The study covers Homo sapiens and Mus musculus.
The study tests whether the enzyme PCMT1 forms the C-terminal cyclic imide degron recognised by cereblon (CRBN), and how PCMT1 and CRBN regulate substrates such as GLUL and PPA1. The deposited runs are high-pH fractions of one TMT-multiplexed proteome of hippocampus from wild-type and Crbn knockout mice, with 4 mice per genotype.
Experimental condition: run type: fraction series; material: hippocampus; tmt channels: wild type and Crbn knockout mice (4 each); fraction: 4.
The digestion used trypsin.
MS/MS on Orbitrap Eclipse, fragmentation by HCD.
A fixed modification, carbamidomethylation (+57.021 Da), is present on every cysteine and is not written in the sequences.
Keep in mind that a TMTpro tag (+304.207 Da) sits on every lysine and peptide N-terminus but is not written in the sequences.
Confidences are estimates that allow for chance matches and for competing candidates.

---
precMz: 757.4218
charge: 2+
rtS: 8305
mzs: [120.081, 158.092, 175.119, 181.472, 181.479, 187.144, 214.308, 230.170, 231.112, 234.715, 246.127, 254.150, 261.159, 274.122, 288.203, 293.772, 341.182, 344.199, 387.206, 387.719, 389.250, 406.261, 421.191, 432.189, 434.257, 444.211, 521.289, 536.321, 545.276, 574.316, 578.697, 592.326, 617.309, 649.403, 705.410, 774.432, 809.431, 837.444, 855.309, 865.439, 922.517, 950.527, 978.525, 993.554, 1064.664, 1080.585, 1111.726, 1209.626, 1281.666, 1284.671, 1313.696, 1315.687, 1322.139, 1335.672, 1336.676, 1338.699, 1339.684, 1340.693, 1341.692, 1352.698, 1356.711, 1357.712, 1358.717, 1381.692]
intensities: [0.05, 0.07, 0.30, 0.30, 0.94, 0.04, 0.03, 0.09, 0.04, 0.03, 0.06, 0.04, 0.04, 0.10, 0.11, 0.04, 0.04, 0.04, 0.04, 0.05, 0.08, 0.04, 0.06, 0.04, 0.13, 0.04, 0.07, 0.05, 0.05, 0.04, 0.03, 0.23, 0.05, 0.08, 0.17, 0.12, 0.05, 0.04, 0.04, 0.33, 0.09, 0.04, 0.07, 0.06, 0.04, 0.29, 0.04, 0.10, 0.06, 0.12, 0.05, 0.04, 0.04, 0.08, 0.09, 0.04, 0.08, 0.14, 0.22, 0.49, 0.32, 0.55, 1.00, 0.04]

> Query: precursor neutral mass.
With 1.00728 as the proton mass, (m/z − 1.00728) × 2 = 1512.829 Da.

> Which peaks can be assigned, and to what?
{"175.119": "y1", "288.203": "y2", "389.250": "y3", "536.321": "y4", "649.403": "y5", "809.431": "y6", "922.517": "y7", "993.554": "y8", "1080.585": "y9", "434.257": "b1", "521.289": "b2", "592.326": "b3", "705.410": "b4", "865.439": "b5", "978.525": "b6", "158.092": "y1-NH3", "574.316": "b3-H2O", "406.261": "a1", "837.444": "a5", "950.527": "a6", "387.206": "internal LCL", "421.191": "internal CLF", "432.189": "internal SALC", "120.081": "imm(F)"}

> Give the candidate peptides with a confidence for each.
ESALCLFTLR
How sure: confident, 99%

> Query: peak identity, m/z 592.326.
That's b3 at m/z 592.326, in other words the first 3 residues (ESA), charge 1+.

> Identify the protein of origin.
Plexin-A1 (PLXNA1, Q9UIW2, Homo sapiens), residues 354 to 363 (shared; other genes: 1).

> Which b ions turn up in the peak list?
b1, b2, b3, b4, b5 and b6.